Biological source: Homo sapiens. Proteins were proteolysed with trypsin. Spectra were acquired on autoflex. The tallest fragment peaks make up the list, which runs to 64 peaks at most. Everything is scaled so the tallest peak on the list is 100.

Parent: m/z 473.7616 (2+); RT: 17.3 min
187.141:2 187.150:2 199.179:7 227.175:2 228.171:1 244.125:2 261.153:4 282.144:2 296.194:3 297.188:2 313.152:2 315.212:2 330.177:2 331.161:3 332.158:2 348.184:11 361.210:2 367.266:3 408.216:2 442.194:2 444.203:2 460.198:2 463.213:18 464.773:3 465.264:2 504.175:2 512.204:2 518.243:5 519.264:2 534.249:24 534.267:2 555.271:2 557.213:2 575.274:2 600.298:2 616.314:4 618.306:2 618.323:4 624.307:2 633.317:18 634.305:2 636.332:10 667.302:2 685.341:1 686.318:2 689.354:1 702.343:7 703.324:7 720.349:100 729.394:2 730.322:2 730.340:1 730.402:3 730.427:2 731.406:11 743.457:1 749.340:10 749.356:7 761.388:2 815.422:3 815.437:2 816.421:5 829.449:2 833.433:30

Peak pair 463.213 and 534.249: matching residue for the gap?
The difference is 71.036, which corresponds to alanine (A), residue mass 71.037.

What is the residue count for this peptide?
A total of 9 residues.

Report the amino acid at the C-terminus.
Lysine [K].

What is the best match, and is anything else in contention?
ILSVADSNK
Chance of being right: 99%
Runners-up: nothing close

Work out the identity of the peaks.
261.153  y(2)
348.184  y(3)
463.213  y(4)
534.249  y(5)
633.317  y(6)
720.349  y(7)
833.433  y(8)
227.175  b(2)
244.125  y(2)-NH3
330.177  y(3)-H2O
331.161  y(3)-NH3
702.343  y(7)-H2O
703.324  y(7)-NH3
815.422  y(8)-H2O
408.216  y(8)-H2O++
296.194  b(3)-H2O
199.179  a(2)